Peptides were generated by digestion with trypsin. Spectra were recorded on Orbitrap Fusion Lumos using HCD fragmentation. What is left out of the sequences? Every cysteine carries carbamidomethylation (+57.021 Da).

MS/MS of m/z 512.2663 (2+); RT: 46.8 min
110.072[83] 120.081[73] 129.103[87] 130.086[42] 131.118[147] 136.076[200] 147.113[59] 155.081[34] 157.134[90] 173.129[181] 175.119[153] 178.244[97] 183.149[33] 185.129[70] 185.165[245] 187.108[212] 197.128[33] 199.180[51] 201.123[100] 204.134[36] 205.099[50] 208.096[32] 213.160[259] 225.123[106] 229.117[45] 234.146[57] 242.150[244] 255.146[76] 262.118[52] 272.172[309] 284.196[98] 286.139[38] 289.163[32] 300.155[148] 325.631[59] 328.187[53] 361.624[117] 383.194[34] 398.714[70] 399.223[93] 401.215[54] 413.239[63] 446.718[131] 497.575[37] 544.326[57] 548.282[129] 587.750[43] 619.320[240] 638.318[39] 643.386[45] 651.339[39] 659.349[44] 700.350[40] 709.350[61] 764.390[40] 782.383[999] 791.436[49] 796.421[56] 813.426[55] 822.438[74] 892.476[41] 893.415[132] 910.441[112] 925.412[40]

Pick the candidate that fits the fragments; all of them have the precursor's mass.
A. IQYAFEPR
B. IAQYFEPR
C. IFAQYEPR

IQYAFEPR, candidate A. Matched b and y ions: 8 for A, 6 for B and 4 for C.

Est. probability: 99%
Assigned peaks: 175.119 = y1 | 272.172 = y2 | 401.215 = y3 | 548.282 = y4 | 619.320 = y5 | 782.383 = y6 | 910.441 = y7 | 242.150 = b2 | 255.146 = y2-NH3 | 893.415 = y7-NH3 | 446.718 = y7-H2O++ | 225.123 = b2-NH3 | 120.081 = F immonium | 136.076 = Y immonium